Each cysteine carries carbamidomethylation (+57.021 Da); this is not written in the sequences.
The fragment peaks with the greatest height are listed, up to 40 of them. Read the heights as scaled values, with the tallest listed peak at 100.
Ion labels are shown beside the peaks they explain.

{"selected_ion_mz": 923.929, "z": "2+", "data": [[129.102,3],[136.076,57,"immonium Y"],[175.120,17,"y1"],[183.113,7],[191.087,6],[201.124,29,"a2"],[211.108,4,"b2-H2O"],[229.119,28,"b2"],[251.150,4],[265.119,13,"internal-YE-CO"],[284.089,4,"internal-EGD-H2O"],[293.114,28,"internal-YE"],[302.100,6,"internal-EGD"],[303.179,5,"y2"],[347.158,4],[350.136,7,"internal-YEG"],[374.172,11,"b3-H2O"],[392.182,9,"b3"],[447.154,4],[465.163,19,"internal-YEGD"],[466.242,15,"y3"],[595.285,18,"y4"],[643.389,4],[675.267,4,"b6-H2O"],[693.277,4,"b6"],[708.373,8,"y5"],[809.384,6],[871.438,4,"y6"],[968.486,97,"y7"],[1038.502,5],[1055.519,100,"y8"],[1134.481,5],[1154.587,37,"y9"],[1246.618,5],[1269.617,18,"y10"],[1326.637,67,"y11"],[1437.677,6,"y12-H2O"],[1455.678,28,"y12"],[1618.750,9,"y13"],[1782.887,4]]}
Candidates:
1) EVYEGDVSPYIEYQR | 0.99
Modified residues: none | Chemical formula: C83H119N19O29 | Theoretical neutral mass: 1845.8421 Da | Explained intensity: 92% | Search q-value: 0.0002 | Protein's organism: Streptomyces rimosus | Order not fixed by the main ion series: E1-V2

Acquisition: The specimen is from Streptomyces rimosus subsp. rimosus. Experimental condition: material: cells. Enzyme: trypsin. Acquired on Q Exactive HF. Multiply charged fragments may be listed at their singly charged m/z, since the data were charge-deconvoluted.